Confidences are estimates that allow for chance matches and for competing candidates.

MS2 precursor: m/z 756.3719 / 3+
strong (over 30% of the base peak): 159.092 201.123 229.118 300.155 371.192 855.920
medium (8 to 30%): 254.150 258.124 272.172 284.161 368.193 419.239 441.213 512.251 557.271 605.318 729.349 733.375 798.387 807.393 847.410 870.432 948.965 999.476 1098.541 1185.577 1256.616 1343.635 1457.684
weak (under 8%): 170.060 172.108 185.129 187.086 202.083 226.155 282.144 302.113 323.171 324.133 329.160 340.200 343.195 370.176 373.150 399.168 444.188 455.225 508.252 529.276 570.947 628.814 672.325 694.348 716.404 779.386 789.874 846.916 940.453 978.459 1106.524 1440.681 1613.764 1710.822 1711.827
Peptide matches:
- DLAAWPGVNSASVEHQWFRP (99%)
Intensity explained: 87%; Cleavages seen: 16 of 19; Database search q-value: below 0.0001; From protein: Uncharacterized protein (CCNA_01093, A0A0H3C754); Taxon: Caulobacter vibrioides; Order not shown by the fragments: D1-L2, G7-V8, R19-P20
Assigned peaks:
imm. W 159.092
internal LA 185.129
a2 201.123
internal NS 202.083
b2 229.118
internal PGV 254.150
internal AW 258.124
y2 272.172
b3-H2O 282.144
b3 300.155
internal AAW 329.160
a4 343.195
internal PGVN 368.193
b4 371.192
y3 419.239
internal PGVNS 455.225
a5 529.276
b5 557.271
y4 605.318
y10²⁺ 628.814
y11²⁺ 672.325
y12²⁺ 729.349
y5 733.375
y14-H2O²⁺ 798.387
y14²⁺ 807.393
y15-H2O²⁺ 846.916
y15-NH3²⁺ 847.410
y15²⁺ 855.920
y6 870.432
y16-NH3²⁺ 940.453
y16²⁺ 948.965
y7 999.476
y8 1098.541
y9 1185.577
y10 1256.616
y11 1343.635
y12 1457.684
y14 1613.764
y15 1710.822
y15+i 1711.827

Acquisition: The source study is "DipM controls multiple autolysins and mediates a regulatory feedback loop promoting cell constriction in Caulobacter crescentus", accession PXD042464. Sample organism: Caulobacter vibrioides. Sample details: strain: NA1000 derivative; material: cells; extract: anti-FLAG co-immunoprecipitation after formaldehyde crosslinking. Proteins were cut into peptides with trypsin. Measured on Q Exactive Plus (HCD).